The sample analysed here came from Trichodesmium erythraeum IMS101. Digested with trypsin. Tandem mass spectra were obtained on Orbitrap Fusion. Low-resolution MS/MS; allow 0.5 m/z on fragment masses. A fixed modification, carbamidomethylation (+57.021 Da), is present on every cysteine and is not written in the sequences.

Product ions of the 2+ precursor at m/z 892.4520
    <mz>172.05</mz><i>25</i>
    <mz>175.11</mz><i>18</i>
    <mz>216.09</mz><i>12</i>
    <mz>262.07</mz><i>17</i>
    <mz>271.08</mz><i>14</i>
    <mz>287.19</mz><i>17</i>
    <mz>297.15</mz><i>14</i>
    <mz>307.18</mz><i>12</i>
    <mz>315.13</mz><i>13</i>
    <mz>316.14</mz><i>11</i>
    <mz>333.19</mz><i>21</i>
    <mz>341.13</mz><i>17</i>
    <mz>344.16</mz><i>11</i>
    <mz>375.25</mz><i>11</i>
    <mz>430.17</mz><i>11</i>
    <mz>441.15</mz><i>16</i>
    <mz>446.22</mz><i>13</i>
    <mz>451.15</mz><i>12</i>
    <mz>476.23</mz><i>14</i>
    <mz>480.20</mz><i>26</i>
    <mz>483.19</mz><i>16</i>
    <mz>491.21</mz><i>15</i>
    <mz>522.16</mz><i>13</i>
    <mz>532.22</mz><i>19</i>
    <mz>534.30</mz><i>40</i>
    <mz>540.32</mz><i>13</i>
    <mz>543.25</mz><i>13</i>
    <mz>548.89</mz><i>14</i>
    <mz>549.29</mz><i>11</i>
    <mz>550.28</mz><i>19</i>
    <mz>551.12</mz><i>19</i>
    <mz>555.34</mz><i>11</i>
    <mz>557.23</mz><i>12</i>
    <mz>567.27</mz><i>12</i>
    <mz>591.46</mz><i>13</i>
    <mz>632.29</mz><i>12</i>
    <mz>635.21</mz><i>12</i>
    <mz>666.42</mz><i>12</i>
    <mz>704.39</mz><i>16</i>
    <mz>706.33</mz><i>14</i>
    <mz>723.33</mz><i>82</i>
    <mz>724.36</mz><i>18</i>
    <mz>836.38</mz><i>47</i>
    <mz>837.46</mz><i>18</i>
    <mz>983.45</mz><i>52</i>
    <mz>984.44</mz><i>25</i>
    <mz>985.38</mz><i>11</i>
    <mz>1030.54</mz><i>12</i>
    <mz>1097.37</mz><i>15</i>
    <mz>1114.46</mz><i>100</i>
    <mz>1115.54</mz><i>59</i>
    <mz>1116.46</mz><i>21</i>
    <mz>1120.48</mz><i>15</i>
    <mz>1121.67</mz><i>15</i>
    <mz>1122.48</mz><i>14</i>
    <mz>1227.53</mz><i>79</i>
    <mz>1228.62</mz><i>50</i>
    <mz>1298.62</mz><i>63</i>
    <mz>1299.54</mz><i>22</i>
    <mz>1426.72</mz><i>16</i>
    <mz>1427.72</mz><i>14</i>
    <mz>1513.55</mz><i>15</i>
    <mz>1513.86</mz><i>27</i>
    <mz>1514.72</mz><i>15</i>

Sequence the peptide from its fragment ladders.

Neutral precursor mass: 1782.889 Da, from m/z 892.4520 at charge 2+.

The y series is read from the C-terminus and starts from water plus a proton (19.018):
y1 175.11: +156.09 = R
y2 262.07: +86.96 = S
y3 333.19: +71.12 = A
y4 480.20: +147.01 = F
y5 666.42: +186.22 = W
y6 723.33: +56.91 = G
y7 836.38: +113.05 = L/I
y8 983.45: +147.07 = F
y9 1114.46: +131.01 = M
y10 1227.53: +113.07 = L/I
y11 1298.62: +71.09 = A
y12 1426.72: +128.10 = K/Q
y13 1513.86: +87.14 = S
From the final y ion to the full peptide (MH+): 270.04 = a gap consistent with N + R

Reading from the N-terminal end, the b series starts at a proton (1.007):
b2 172.05: +171.04 = a gap consistent with G + N
b3 271.08: +99.03 = V
b 557.23: +286.15 = residues left unassigned

So far the sequence reads (171.04 Da)VS(K/Q)ALMFLGWFASR, with masses in place of the unread parts. Read L as L or I.

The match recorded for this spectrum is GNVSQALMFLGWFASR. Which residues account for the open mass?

171.04 = GN (calculated 171.064)
Its calculated mass is 1782.888 Da, and the precursor gives 1782.889.

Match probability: 0.99
Peak assignments:
1114.46  y9
723.33  y6
1227.53  y10
1298.62  y11
1115.54  y9+i
983.45  y8
1228.62  y10+i
836.38  y7
1513.86  y13
480.20  y4
172.05  b2
984.44  y8+i
1299.54  y11+i
333.19  y3
175.11  y1
724.36  y6+i
837.46  y7+i
262.07  y2
341.13  b4-NH3
1426.72  y12
1514.72  y13+i
706.33  y6-NH3
271.08  b3
1427.72  y12+i
315.13  y3-H2O
540.32  b6-NH3
557.23  b6
666.42  y5